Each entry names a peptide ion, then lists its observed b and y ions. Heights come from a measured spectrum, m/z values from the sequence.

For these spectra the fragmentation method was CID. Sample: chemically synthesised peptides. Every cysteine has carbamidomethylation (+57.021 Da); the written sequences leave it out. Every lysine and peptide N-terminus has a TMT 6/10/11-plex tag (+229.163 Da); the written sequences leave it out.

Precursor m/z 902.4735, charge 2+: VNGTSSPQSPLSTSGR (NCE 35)
319.172|4 [y3]
329.239|22 [b1]
402.714|2 [y8^2]
420.220|7 [y4]
443.282|23 [b2]
500.303|14 [b3]
507.252|13 [y5]
515.270|1 [y10^2]
558.786|1 [y11^2]
601.351|27 [b4]
602.302|6 [y12^2]
620.336|5 [y6]
652.826|1 [y13^2]
681.336|3 [y14^2]
688.383|38 [b5]
717.389|54 [y7]
738.358|1 [y15^2]
775.415|68 [b6]
804.421|31 [y8]
872.468|22 [b7]
932.480|4 [y9]
1000.526|37 [b8]
1029.532|100 [y10]
1087.558|54 [b9]
1116.564|35 [y11]
1184.611|2 [b10]
1203.596|42 [y12]
1297.695|19 [b11]
1304.644|14 [y13]
1361.666|29 [y14]
1384.727|8 [b12]
1475.708|76 [y15]
1485.775|5 [b13]
1572.807|2 [b14]
1629.828|14 [b15]

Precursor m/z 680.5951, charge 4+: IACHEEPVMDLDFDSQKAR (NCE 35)
343.254|3 [b1]
356.194|10 [b4^2]
409.756|10 [y5^2]
414.291|3 [b2]
420.715|31 [b5^2]
485.237|47 [b6^2]
533.763|6 [b7^2]
540.804|22 [y7^2]
574.322|12 [b3]
583.297|7 [b8^2]
584.305|16 [y13^3]
598.317|4 [y8^2]
627.319|2 [y14^3]
648.818|4 [b9^2]
654.859|16 [y9^2]
670.333|2 [y15^3]
706.331|6 [b10^2]
711.381|8 [b4]
712.373|13 [y10^2]
716.019|2 [y16^3]
762.873|2 [b11^2]
777.893|25 [y11^2]
793.042|1 [y18^3]
818.505|4 [y5]
820.387|9 [b12^2]
827.427|9 [y12^2]
840.424|3 [b5]
849.087|2 [b18^3]
875.953|100 [y13^2]
933.531|3 [y6]
940.475|19 [y14^2]
951.434|5 [b14^2]
969.466|9 [b6]
1004.996|8 [y15^2]
1080.600|1 [y7]

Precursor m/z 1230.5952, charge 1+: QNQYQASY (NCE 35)
358.229|4 [b1]
472.272|9 [b2]
600.330|30 [b3]
763.394|43 [b4]
873.374|2 [y7]
891.452|100 [b5]
962.489|96 [b6]
1049.521|75 [b7]

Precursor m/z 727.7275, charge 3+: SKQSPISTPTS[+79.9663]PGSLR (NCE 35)
288.203|2 [y2]
317.202|2 [b1]
337.734|2 [b2^2]
375.235|3 [y3]
401.763|5 [b3^2]
432.257|2 [y4]
445.279|16 [b4^2]
447.708|2 [y8^2]
493.805|3 [b5^2]
529.309|100 [y5]
541.748|2 [y10^2]
550.347|33 [b6^2]
593.863|16 [b7^2]
598.290|4 [y11^2]
644.387|56 [b8^2]
646.816|4 [y12^2]
674.460|22 [b2]
692.914|2 [b9^2]
743.438|4 [b10^2]
754.361|2 [y14^2]
797.355|5 [y7]
802.519|3 [b3]
826.937|3 [b11^2]
875.463|1 [b12^2]
889.551|6 [b4]
894.408|8 [y8]
903.974|4 [b13^2]
932.990|2 [y15^2]
986.604|1 [b5]
995.456|5 [y9]
1004.032|4 [b15^2]
1082.488|4 [y10]
1099.688|3 [b6]
1186.720|1 [b7]
1195.572|2 [y11]
1287.767|3 [b8]
1292.625|1 [y12]